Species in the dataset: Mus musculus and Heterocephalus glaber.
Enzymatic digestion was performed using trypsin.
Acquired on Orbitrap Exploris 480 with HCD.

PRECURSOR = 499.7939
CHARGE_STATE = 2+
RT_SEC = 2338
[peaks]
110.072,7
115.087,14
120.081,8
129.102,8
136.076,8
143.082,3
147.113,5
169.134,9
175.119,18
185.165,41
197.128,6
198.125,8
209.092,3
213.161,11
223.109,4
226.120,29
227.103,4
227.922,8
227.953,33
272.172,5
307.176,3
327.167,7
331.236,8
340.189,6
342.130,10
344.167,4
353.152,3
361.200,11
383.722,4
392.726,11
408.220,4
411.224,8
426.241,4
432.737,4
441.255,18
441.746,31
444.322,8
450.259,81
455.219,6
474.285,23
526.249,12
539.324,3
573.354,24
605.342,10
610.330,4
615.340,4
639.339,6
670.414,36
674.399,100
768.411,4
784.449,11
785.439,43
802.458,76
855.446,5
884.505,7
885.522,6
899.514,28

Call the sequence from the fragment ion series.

The 2+ precursor at m/z 499.7939 corresponds to a neutral mass of 997.573 Da.

y series, C-terminal residue first, counted from water plus a proton (19.018):
y1 175.119: +156.101 = R
y2 361.200: +186.081 = W
y3 474.285: +113.085 = L/I
y4 573.354: +99.069 = V
y5 674.399: +101.045 = T
y6 802.458: +128.059 = Q
y7 899.514: +97.056 = P
The whole peptide (MH+) lies 99.07 above the last y ion, matching V

b ladder as read from the N-terminus, with a proton (1.007) as the base:
b2 197.128: +196.121 = a gap that fits P + V (order open)
b4 426.241: +229.113 = a gap that fits Q + T (order open)

Match = VPQTVLWR, mass (calc.) = 997.571 Da. Telling L from I takes more than these masses.

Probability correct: 99%
Annotated peaks:
- y1, 175.119
- y2, 361.200
- y3, 474.285
- y4, 573.354
- y5, 674.399
- y6, 802.458
- y7, 899.514
- y7++, 450.259
- b2, 197.128
- b4, 426.241
- y2-NH3, 344.167
- y6-H2O, 784.449
- y6-NH3, 785.439
- y6-H2O++, 392.726
- y7-H2O++, 441.255
- y7-NH3++, 441.746
- b3-H2O, 307.176
- b4-H2O, 408.220
- a2, 169.134
- internal-VL-CO, 185.165
- internal-PQ-CO, 198.125
- internal-VL, 213.161
- internal-PQ, 226.120
- internal-PQT, 327.167
- internal-PQTVL, 539.324